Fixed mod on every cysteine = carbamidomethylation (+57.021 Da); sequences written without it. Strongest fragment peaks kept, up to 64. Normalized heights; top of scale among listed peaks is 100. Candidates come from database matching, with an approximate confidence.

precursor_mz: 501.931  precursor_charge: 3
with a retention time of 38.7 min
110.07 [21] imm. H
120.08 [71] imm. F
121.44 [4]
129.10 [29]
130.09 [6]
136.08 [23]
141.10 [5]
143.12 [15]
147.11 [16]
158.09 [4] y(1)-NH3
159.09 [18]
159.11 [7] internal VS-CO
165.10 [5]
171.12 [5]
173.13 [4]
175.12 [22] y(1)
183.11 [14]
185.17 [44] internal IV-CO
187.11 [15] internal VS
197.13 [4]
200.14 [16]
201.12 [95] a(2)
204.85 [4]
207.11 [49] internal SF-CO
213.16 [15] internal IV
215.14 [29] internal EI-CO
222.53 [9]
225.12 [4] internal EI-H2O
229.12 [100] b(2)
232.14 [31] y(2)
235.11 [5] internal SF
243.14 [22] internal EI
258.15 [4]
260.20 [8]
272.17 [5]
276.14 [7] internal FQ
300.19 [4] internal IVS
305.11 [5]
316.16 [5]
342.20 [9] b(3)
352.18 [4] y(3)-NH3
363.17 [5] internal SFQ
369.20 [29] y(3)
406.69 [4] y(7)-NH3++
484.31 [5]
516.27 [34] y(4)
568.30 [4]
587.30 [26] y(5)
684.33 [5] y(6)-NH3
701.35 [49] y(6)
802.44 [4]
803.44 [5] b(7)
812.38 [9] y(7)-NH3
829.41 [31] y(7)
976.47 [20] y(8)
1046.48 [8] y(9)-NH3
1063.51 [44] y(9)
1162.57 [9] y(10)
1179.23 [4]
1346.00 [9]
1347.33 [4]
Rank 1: VEIVSFQNAFHGR
ID confidence: 99%
Molecular formula: C68H102N20O19
Monoisotopic mass: 1502.7630 Da
Matched intensity: 78%
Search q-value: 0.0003
Source protein: acetylornithine transaminase (SMACR_04149, A0A8S8ZNZ3)
Organism: Sordaria macrospora

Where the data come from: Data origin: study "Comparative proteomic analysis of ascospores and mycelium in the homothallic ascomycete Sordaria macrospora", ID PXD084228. Sample: Sordaria macrospora. The sample: genotype: wild type; medium: SWG medium. Protease for the digest: trypsin. Acquisition details: instrument Q Exactive HF, fragmentation HCD.